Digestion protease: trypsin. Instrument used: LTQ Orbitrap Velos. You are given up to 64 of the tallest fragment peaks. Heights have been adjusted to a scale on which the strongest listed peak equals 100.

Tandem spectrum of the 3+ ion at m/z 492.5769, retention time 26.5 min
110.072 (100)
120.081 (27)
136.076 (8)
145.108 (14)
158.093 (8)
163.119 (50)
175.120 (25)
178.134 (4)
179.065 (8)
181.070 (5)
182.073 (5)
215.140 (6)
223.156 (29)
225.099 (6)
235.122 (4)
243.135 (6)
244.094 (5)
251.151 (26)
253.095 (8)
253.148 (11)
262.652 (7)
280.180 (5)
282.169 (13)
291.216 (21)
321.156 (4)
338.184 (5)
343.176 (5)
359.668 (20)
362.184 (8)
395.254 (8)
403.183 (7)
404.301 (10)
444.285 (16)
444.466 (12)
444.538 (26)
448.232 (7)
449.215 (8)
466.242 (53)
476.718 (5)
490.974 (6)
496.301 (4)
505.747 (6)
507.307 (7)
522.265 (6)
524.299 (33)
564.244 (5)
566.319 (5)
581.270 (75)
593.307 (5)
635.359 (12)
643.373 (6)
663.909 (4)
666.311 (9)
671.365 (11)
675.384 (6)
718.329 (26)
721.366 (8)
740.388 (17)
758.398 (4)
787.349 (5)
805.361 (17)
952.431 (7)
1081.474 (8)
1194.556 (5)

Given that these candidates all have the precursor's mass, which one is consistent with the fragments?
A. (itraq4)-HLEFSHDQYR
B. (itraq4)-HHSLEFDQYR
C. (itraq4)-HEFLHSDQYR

Pick A, (itraq4)-HLEFSHDQYR. Matches among the b and y ions: 20 for A, 8 for B and 11 for C.

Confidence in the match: 99%
Peak annotations:
| m/z | ion |
|---|---|
| 110.072 | immonium H |
| 581.270 | y4+ |
| 466.242 | y3+ |
| 524.299 | b3+ |
| 120.081 | immonium F |
| 718.329 | y5+ |
| 175.120 | y1+ |
| 359.668 | y5++ |
| 740.388 | b5-H2O+ |
| 805.361 | y6+ |
| 145.108 | cleaved tag |
| 282.169 | b1+ |
| 671.365 | b4+ |
| 253.095 | int(HD) |
| 449.215 | y3-NH3+ |
| 395.254 | b2+ |
| 1081.474 | y8+ |
| 158.093 | y1-NH3+ |
| 136.076 | immonium Y |
| 448.232 | b6++ |
| 952.431 | y7+ |
| 262.652 | b3++ |
| 403.183 | y6++ |
| 225.099 | int(SH) |
| 505.747 | b7++ |
| 215.140 | int(LE-CO) |
| 243.135 | int(LE) |
| 643.373 | a4+ |
| 476.718 | y7++ |
| 564.244 | y4-NH3+ |
| 338.184 | y2+ |
| 1194.556 | y9+ |
| 787.349 | y6-H2O+ |
| 244.094 | int(DQ) |
| 758.398 | b5+ |
| 496.301 | a3+ |
| 321.156 | y2-NH3+ |